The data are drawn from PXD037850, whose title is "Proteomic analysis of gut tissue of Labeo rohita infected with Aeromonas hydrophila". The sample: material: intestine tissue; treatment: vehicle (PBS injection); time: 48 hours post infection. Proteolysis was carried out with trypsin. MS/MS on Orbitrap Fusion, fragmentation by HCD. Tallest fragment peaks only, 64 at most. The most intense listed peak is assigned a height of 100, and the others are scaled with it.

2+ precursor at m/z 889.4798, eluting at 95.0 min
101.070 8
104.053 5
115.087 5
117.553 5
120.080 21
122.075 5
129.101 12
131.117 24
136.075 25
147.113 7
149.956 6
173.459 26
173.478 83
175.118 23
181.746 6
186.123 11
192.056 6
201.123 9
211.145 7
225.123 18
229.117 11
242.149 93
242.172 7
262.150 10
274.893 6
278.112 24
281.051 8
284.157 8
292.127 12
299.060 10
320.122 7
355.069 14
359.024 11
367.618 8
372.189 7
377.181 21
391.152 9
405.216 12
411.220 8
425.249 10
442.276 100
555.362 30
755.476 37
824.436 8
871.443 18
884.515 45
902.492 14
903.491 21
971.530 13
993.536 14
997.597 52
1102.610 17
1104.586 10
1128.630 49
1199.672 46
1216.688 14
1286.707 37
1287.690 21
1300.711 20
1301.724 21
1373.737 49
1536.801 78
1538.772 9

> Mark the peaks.
| m/z | ion |
|---|---|
| 175.118 | y1 +R |
| 442.276 | y4 +PGI |
| 555.362 | y5 +L |
| 755.476 | y7 +SL |
| 884.515 | y8 +E |
| 997.597 | y9 +L |
| 1128.630 | y10 +M |
| 1199.672 | y11 +A |
| 1286.707 | y12 +S |
| 1373.737 | y13 +S |
| 1536.801 | y14 +Y |
| 242.149 | b2 +IQ |
| 405.216 | b3 +Y |
| 425.249 | y4-NH3 |
| 225.123 | b2-NH3 |
| 201.123 | int. SL |
| 211.145 | int. LP |
| 292.127 | int. QY |
| 101.070 | imm Q |
| 104.053 | imm M |
| 136.075 | imm Y |

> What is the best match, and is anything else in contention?
- IQYSSAMLESLLPGIR, 99%

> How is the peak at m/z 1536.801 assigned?
What appears at m/z 1536.801 is y14, namely the last 14 residues (YSSAMLESLLPGIR), charge 1+.

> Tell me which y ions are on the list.
y1, y4, y5, y7, y8, y9, y10, y11, y12, y13 and y14.

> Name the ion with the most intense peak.
The ion observed at m/z 442.276 is y4. It represents the last 4 residues (PGIR), charge 1+.